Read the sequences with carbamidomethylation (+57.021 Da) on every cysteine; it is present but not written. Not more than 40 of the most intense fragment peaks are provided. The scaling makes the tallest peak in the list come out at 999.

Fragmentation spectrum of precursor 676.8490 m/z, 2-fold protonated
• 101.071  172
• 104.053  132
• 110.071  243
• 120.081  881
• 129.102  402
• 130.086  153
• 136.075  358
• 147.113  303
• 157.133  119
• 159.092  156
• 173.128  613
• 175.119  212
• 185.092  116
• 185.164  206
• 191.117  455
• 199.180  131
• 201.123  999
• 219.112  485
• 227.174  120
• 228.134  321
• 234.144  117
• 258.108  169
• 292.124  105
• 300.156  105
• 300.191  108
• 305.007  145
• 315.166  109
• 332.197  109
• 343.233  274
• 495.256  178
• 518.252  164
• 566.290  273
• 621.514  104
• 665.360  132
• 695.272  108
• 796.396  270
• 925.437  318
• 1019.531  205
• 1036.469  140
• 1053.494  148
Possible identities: {"SLVQEMVANFSK": 0.99}
PTMs: none
Elemental formula: C59H97N15O19S
Precursor error: +2.1 ppm
Share of listed intensity explained: 61%
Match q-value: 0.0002
Order not fixed by the main ion series: S1-L2, N9-F10
Ions assigned:
- b2, 201.123
- imm(F), 120.081
- a2, 173.128
- y1-H2O, 129.102
- int VQ, 228.134
- y8, 925.437
- y1, 147.113
- y5, 566.290
- y7, 796.396
- y4, 495.256
- imm(Q), 101.071
- int QE, 258.108
- y9-H2O²⁺, 518.252
- y1-NH3, 130.086
- y9, 1053.494
- y9-NH3, 1036.469
- y6, 665.360
- imm(M), 104.053
- y2, 234.144
- b3, 300.191

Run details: The proteins were cleaved with trypsin. Which instrument and fragmentation? Q Exactive HF-X and HCD.